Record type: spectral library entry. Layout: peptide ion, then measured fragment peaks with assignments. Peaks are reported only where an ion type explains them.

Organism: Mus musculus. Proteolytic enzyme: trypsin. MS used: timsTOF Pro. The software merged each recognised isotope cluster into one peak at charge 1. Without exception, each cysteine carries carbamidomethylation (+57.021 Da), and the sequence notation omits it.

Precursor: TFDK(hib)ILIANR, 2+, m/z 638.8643
289.162	3	y2
360.198	12	y3
443.246	2	internal-DK(hib)I
473.282	20	y4
578.280	20	b4
586.365	48	y5
630.350	6	precursor-NH3++
663.368	4	a5
673.351	3	b5-H2O
691.361	19	b5
699.449	31	y6
786.443	6	b6-H2O
804.447	18	b6
913.580	7	y7
917.525	2	b7
1028.606	25	y8
1276.717	100	precursor
Probability correct: 90%

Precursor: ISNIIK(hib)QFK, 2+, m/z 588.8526
297.156	4	b3-H2O
315.166	10	b3
400.253	9	a4
405.212	1	y3-NH3
422.240	3	y3
428.251	4	b4
488.797	2	y7++
541.334	4	b5
636.371	25	y4
749.454	56	y5
755.463	5	b6
862.536	24	y6
883.534	1	b7
976.581	24	y7
1030.586	2	b8
1045.597	1	y8-H2O
1046.579	3	y8-NH3
1063.617	31	y8
1176.697	100	precursor
Probability correct: 90%